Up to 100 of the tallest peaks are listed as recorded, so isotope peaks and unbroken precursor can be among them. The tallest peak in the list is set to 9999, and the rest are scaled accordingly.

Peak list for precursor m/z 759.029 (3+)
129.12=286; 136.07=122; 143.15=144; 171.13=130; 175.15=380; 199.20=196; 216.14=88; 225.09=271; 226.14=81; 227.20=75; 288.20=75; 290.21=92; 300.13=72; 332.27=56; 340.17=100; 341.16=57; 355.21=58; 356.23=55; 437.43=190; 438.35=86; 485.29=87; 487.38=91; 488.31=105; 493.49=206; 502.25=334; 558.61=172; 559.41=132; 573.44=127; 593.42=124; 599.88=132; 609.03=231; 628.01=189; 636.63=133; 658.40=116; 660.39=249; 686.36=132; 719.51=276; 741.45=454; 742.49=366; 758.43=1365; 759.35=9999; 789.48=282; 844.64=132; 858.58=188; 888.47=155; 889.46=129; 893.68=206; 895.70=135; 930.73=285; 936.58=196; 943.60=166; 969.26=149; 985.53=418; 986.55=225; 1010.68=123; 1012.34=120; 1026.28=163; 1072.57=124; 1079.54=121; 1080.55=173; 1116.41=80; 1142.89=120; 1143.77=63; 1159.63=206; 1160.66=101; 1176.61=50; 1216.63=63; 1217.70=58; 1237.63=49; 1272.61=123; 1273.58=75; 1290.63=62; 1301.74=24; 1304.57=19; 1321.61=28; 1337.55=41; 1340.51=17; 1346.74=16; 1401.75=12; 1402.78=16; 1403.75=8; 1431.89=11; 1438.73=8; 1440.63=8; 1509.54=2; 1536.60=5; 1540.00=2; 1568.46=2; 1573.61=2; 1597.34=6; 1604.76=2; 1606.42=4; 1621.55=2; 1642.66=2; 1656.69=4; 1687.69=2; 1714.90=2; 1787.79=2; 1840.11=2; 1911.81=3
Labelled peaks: 175.15 (y1 +R), 288.20 (y2 +L), 573.44 (y5 +PTS), 660.39 (y6 +S), 789.48 (y7 +E), 888.47 (y8 +V), 985.53 (y9 +P), 493.49 (y9 2+), 1072.57 (y10 +S), 1159.63 (y11 +S), 1272.61 (y12 +L), 1401.75 (y13 +E), 1026.28 (y18 2+), 225.09 (b2 +SH), 340.17 (b3 +D), 502.25 (b8 2+), 1116.41 (b9 +L), 1290.63 (b11 +SS), 593.42 (b10-H2O 2+), 136.07 (Imm-Y), 986.55 (y9 iso1), 1160.66 (y11 iso1), 1273.58 (y12 iso1)
Rank 1: SHDFYSHELSSPVESPTSLR (prob. 99%)
Mods: none
Calculated monoisotopic mass: 2274.0553 Da
Explained intensity: 18%
Residues whose order the peaks leave open: S1-H2, F4-H7, P16-S18

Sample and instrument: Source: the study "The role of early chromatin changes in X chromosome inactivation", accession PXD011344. The origin of the sample is Mus musculus. Recorded for this sample: strain: TX1072 female embryonic stem cell line or derived clone; material: embryonic stem cell nuclear extract; extract: anti-FLAG immunoprecipitation, on-bead digest. Proteins were cut into peptides with trypsin. MS/MS on Orbitrap Fusion, fragmentation by HCD. MS2 resolution: low (0.5 m/z tolerance).